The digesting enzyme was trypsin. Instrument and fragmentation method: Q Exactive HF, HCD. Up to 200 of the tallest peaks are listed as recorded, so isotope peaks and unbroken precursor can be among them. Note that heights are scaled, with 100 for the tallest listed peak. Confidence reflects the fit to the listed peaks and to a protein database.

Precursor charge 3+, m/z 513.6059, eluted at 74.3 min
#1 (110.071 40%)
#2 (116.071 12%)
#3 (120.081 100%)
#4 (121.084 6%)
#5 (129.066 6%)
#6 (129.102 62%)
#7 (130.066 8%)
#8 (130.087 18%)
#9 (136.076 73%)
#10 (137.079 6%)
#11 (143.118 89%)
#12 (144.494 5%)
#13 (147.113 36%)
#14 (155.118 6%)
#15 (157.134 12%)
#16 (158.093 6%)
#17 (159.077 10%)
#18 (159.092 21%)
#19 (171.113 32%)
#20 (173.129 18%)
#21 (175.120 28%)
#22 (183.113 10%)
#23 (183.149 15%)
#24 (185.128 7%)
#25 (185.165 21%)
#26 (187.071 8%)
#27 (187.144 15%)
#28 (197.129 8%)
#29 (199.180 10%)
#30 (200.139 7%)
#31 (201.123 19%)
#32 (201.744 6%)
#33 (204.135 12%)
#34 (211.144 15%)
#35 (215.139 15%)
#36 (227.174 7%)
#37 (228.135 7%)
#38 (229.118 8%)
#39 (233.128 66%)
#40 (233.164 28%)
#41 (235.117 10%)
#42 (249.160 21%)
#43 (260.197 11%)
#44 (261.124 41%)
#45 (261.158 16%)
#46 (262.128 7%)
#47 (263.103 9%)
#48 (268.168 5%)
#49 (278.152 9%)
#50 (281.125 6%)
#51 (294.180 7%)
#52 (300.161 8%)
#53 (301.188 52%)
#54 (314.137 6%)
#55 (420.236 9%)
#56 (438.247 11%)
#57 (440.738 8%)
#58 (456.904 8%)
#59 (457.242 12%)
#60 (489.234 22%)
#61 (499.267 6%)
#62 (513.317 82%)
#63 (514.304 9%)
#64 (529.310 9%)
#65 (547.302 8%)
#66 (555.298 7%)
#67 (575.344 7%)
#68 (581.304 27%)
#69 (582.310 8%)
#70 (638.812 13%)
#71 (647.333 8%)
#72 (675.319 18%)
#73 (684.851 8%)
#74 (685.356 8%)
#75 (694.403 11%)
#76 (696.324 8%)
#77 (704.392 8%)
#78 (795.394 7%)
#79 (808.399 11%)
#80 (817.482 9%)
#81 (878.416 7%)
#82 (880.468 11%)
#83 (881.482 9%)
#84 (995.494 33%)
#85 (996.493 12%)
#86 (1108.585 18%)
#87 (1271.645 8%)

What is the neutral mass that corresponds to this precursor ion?
A neutral mass of 1537.796 Da follows from (m/z − 1.00728) × 3.

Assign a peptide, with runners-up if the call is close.
GIPYLDWIE[+14.0157]HPGK
Certainty: 90%

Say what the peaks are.
143.12 [a2]; 136.08 [imm Y]; 129.10 [y1-H2O]; 301.19 [y3]; 110.07 [imm H]; 147.11 [y1]; 995.49 [y8]; 171.11 [b2]; 581.30 [y5]; 489.23 [internal PYLD]; 159.09 [imm W]; 1108.59 [y9]; 675.32 [internal PYLDW]; 130.09 [y1-NH3]; 996.49 [y8 M+1]; 457.24 [y11+++ M+1]; 204.14 [y2]; 880.47 [y7]; 438.25 [y4]; 420.24 [y4-H2O]; 440.74 [y7++]; 456.90 [y11+++]; 685.36 [y11++ M+1]; 684.85 [y11++]; 582.31 [y5 M+1]; 1271.65 [y10]; 137.08 [imm Y M+1]; 268.17 [b3]